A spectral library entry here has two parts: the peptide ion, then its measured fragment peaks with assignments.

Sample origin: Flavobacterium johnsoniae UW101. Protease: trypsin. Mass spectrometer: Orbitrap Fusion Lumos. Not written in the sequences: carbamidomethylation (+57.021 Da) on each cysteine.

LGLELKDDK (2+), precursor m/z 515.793
101.2342 3
110.0710 4
115.4450 3
119.8592 4
122.4513 4
129.1021 15 y1-18
130.0860 5 y1-17
138.7077 4
143.1178 8 a2
147.1124 8 y1
152.6737 4
171.1124 15 b2
172.0874 4
173.0313 5
201.1231 8
226.1547 9
244.1657 100
266.9138 5
301.1875 6
323.1726 7
331.5594 6
460.2396 9
559.3113 7
660.3589 16
674.3347 8
747.3889 61 y6
789.4752 6
860.4725 11 y7
917.4946 41 y8
Reliability: almost certain, 98%

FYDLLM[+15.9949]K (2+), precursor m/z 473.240
114.2463 3
116.1746 3
120.0802 100 imm. F
121.4987 3
125.8839 3
127.6305 2
128.9906 2
129.1017 9 y1-18
136.0752 63 imm. Y
147.1123 6 y1
147.9874 3
171.1604 3
175.1194 4
183.1497 4
201.1229 5 DL-28 internal
229.1180 10 DL internal
230.1495 10 y2-64
237.1605 4
255.1441 8
261.1253 5 LM[+15.9949] internal
279.0975 5 YD internal
283.1437 52 a2
294.1478 26 y2
342.2020 12 DLL internal
343.2337 6 y3-64
360.3279 4
392.1801 7 YDL internal
407.2324 7 y3
427.1687 4
444.2705 13
456.3190 7 y4-64
520.3164 4 y4
571.3446 29 y5-64
633.3756 5
635.3432 25 y5
734.4058 17 y6-64
798.4062 15 y6
Reliability: almost certain, 99%

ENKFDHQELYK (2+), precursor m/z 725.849
129.1015 100 y1-18
130.0855 29 y1-17
136.0750 30 imm. Y
147.1121 61 y1
226.0815 14 b2-18
226.1178 25
243.1445 8 NK internal
244.0924 10 b2
258.1077 8 QE internal
292.1642 16 y2-18
310.1753 73 y2
336.1663 8
337.1497 31
400.1596 8 FDH internal
423.2595 24 y3
491.7215 8
501.2442 21 b4-18
505.7193 24 b8-18^2+
508.2506 14 HQEL internal
510.1933 14 DHQE internal
514.7231 7 b8^2+
519.2540 11 b4
540.2580 6 y8^2+
548.7614 8
552.3009 14 y4
562.2612 16 b9-18^2+
571.2616 7 b9^2+
604.3079 17 y9^2+
604.8089 19 y9^2+ iso1
616.2712 21 b5-18
623.2770 15
629.7964 6
634.2827 8 b5
652.8115 7
657.2606 16
661.3300 15 y10^2+
663.3312 8 y5-17
666.8129 10
671.3124 8
680.3602 17 y5
707.8392 13
708.3362 18
716.8448 79 precursor-18^2+
717.3439 80 precursor-17^2+
753.3297 18 b6-18
770.3466 23
786.3399 10
817.4177 67 y6
881.3889 17 b7-18
898.4335 10
899.4004 13 b7
932.4443 57 y7
933.4345 25
934.4091 6
993.4075 7
1010.4302 21 b8-18
1028.4388 20 b8
1061.4993 19 y8-18
1079.5114 79 y8
1123.5128 26 b9-18
1141.5225 23 b9
1207.6034 10 y9
1286.5741 16 b10-18
1304.5828 13 b10
Reliability: almost certain, 99%